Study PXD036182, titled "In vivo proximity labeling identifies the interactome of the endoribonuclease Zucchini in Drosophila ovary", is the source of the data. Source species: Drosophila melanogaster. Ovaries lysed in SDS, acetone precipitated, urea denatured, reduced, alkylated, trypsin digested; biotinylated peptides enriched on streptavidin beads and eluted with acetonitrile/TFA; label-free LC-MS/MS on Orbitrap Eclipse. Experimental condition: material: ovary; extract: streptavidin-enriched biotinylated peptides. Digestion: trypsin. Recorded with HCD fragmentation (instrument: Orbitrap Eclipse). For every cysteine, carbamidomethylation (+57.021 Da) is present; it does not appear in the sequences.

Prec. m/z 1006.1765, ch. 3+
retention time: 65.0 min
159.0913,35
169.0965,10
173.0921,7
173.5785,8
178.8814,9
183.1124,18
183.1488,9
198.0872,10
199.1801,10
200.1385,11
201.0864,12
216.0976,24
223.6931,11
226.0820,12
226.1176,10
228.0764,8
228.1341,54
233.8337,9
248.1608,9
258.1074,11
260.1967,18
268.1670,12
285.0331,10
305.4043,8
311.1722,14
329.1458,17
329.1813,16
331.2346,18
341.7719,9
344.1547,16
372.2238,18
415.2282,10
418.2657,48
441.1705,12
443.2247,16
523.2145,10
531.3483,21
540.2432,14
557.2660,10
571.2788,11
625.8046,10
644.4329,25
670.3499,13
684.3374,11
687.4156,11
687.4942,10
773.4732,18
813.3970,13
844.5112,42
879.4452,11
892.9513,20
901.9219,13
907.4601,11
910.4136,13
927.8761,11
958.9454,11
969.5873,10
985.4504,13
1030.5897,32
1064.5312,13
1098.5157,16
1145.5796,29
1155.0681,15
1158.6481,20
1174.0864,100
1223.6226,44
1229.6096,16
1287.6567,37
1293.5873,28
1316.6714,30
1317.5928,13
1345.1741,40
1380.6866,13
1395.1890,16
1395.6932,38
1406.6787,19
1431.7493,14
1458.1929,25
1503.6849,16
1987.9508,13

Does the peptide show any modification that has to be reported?
Modifications to report: none.

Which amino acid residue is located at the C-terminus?
Lysine, symbol K.

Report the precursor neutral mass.
Take the m/z, subtract 1.00728, multiply what remains by 3, and you get 3015.508 Da.

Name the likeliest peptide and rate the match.
  INTNQVGYYRVNYGSEQWAELISALK, almost certain

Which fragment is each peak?
- 1174.0864: y20 2+
- 228.1341: b2
- 418.2657: y4
- 1223.6226: y21 2+
- 844.5112: y8
- 1395.6932: y24 2+ M+1
- 1287.6567: y22 2+
- 159.0913: imm. W
- 1030.5897: y9
- 1145.5796: y19 2+
- 644.4329: y6
- 216.0976: int. NT
- 531.3483: y5
- 1158.6481: y10
- 773.4732: y7
- 260.1967: y2
- 331.2346: y3
- 329.1813: b3
- 443.2247: b4
- 1395.1890: y24 2+
- 344.1547: int. TNQ
- 1431.7493: y13
- 311.1722: b3-H2O
- 985.4504: b17-NH3 2+
- 670.3499: b6
- 201.0864: int. AE
- 571.2788: b5
- 258.1074: int. EQ
- 200.1385: a2
- 415.2282: a4
- 198.0872: int. NT-H2O
- 173.0921: int. AE-CO

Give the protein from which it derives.
glutamyl aminopeptidase (CG8775, Q86P55), residues 690 to 715; it is shared, with other genes numbering 4.